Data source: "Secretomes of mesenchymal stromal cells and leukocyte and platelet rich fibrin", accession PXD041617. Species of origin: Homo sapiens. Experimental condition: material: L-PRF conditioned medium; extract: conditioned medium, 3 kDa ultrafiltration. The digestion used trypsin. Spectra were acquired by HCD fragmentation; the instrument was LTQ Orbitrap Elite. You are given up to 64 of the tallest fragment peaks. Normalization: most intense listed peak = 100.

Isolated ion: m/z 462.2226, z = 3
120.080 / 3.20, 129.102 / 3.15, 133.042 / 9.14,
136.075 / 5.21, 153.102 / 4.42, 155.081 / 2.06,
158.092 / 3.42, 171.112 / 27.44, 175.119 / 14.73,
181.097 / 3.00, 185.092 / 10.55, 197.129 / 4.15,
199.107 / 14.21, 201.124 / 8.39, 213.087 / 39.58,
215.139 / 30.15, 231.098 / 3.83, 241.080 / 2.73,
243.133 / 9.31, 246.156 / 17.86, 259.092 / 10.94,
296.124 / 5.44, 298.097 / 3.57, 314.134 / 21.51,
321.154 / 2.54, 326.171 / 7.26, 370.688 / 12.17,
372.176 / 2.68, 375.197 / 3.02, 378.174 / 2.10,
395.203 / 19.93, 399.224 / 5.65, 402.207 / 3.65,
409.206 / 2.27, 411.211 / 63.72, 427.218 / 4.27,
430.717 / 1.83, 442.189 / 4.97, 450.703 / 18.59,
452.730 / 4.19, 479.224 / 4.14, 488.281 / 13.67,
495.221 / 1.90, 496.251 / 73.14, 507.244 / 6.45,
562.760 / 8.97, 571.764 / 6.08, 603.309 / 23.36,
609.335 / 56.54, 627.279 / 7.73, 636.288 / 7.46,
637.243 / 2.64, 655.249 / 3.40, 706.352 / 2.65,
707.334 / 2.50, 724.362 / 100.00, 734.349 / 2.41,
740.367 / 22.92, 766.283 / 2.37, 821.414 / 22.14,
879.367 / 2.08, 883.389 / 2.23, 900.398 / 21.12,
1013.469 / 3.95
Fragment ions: imm. C(cam) = 133.042, y1-NH3 = 158.092, y1 = 175.119, a2 = 215.139, b2 = 243.133, y2 = 246.156, y6++ = 370.688, b3 = 372.176, y3 = 375.197, y7-NH3++ = 442.189, y7++ = 450.703, y4 = 488.281, internal HDLE = 495.221, y8++ = 507.244, y9-H2O++ = 562.760, y9++ = 571.764, y5 = 603.309, b5-H2O = 627.279, y10++ = 636.288, y6 = 740.367, b7-H2O = 879.367, y7 = 900.398
Best match: LEEIC[Carbamidomethyl]HDLEAR
Assignment confidence: 0.99
Also possible: n/a
Modified residues: carbamidomethylation on C5 | Formula: C57H93N17O21S | Theoretical neutral mass: 1383.6453 Da | Mass error: +0.5 ppm | Organism: Homo sapiens | Observed mass: 1383.646 Da